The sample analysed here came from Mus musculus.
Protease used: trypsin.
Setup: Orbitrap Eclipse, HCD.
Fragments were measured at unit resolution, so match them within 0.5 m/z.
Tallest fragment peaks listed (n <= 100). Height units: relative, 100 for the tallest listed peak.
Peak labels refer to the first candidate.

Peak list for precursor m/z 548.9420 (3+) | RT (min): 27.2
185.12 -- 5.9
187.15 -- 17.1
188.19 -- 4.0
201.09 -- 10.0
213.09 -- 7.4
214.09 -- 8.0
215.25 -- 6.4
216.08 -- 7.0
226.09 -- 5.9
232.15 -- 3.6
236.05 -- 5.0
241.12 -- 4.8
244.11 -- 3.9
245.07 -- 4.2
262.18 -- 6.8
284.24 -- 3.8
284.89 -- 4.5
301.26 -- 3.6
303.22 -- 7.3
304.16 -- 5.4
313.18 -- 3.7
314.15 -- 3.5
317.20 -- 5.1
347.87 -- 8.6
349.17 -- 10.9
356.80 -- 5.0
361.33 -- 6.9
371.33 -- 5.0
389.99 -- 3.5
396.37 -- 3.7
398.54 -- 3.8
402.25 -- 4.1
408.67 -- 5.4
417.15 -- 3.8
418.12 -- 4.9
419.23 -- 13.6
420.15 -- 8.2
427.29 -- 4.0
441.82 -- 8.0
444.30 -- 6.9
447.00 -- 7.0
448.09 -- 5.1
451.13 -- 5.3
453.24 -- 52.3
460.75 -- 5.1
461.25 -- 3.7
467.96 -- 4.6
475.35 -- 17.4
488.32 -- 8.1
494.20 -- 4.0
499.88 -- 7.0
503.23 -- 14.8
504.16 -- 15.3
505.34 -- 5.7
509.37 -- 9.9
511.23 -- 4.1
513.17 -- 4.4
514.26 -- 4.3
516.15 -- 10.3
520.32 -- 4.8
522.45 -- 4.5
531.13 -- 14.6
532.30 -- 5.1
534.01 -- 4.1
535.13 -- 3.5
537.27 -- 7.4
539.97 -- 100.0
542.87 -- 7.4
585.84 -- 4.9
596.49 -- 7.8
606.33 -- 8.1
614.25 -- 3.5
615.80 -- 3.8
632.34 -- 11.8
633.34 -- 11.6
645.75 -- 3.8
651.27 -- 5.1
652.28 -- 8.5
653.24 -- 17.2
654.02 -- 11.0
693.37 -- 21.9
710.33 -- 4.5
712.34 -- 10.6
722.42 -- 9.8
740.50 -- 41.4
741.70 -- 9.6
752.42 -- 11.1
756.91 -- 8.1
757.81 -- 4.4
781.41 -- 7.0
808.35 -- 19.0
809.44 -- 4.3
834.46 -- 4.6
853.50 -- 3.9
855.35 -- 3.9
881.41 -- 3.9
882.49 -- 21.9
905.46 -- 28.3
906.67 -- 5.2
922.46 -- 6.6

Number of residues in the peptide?
Residues: 16.

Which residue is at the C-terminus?
Arginine, i.e. R.

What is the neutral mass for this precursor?
1643.804 Da, where the mass equals 3 times (m/z − 1.00728).

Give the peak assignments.
262.18 y2, 313.18 b3, 361.33 y3, 419.23 b9^2, 453.24 y8^2, 475.35 y4, 509.37 b5, 516.15 y15^3 or y10-18^2, 596.49 b6, 606.33 y5, 653.24 b7, 693.37 y6, 722.42 b8-18, 740.50 b8, 808.35 y7, 809.44 y7 iso1, 905.46 y8

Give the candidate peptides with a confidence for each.
VRGPVSGSPDSMNVSR (prob. 99%)

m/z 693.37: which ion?
Peak m/z 693.37 -> y6: the last 6 residues (SMNVSR), charge 1+.

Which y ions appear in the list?
y2, y3, y4, y5, y6, y7 and y8.